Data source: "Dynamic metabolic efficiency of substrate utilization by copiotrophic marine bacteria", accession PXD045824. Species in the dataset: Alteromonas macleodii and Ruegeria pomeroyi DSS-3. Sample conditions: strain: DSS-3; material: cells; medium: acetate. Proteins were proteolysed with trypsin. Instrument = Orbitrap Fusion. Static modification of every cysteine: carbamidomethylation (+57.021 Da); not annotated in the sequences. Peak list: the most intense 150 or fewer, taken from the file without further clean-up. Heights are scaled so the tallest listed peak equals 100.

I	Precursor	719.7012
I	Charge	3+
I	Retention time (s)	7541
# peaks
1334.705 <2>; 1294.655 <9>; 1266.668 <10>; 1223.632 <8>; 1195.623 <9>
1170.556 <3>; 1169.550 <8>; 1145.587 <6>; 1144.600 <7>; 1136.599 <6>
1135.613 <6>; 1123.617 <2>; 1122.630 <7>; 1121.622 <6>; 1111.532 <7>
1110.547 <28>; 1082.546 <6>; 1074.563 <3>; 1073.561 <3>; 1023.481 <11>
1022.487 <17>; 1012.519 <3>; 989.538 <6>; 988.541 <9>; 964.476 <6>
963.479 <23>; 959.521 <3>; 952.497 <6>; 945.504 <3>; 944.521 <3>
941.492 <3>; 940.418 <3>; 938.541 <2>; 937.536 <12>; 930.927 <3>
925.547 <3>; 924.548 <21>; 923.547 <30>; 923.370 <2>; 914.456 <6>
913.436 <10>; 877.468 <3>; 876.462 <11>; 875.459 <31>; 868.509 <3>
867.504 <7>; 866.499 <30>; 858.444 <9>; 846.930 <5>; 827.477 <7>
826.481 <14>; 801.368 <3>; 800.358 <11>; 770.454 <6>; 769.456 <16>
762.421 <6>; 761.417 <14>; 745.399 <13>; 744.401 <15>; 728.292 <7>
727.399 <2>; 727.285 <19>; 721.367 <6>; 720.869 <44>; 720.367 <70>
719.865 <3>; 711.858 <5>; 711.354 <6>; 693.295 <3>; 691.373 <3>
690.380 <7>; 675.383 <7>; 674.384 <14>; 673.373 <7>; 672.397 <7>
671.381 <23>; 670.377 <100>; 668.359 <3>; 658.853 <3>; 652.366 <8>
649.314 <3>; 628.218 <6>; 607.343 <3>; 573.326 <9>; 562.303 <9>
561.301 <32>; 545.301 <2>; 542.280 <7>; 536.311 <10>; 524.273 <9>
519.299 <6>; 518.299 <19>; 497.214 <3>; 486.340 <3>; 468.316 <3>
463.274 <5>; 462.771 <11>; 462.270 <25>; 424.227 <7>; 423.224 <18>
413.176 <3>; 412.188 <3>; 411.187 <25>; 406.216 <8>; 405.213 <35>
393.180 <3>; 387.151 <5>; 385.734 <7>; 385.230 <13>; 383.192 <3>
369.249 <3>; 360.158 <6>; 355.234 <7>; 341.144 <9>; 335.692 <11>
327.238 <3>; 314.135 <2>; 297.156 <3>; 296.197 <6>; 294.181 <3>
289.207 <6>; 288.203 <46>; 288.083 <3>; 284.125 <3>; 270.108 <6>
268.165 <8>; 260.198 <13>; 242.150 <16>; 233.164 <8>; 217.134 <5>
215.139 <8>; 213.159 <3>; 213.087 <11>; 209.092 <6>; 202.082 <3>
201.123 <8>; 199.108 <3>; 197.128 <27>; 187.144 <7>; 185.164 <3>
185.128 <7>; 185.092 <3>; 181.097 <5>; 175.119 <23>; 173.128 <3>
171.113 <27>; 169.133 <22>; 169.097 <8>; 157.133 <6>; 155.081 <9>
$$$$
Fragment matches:
175.119: y1 +R
288.203: y2 +L
561.301: y5 +GTD
674.384: y6 +L
761.417: y7 +S
875.459: y8 +N
988.541: y9 +I
1135.613: y10 +F
387.151: b4
727.285: b8
1022.487: b11 +PVV
1169.550: b12 +F
963.479: y19-NH3²⁺
268.165: int(APV)
270.108: int(GDP)
288.083: int(DGD)
296.197: int(PVV)
341.144: int(PDGA)
289.207: y2 M+1
562.303: y5 M+1
675.383: y6 M+1
728.292: b8 M+1
762.421: y7 M+1
876.462: y8 M+1
877.468: y8 M+2
989.538: y9 M+1
1170.556: b12 M+1
Assignment: VDGDPDGAPVVFINSLGTDLR [0.99]
PTMs: none
Chemical formula: C94H149N25O33
Share of listed intensity explained: 22%
Protein: 3-oxoadipate enol-lactone hydrolase (catD, Q5LKE7)
Taxon: Ruegeria pomeroyi
Residues whose order the peaks leave open: V1-D4, P5-A8, P9-V11, G17-D19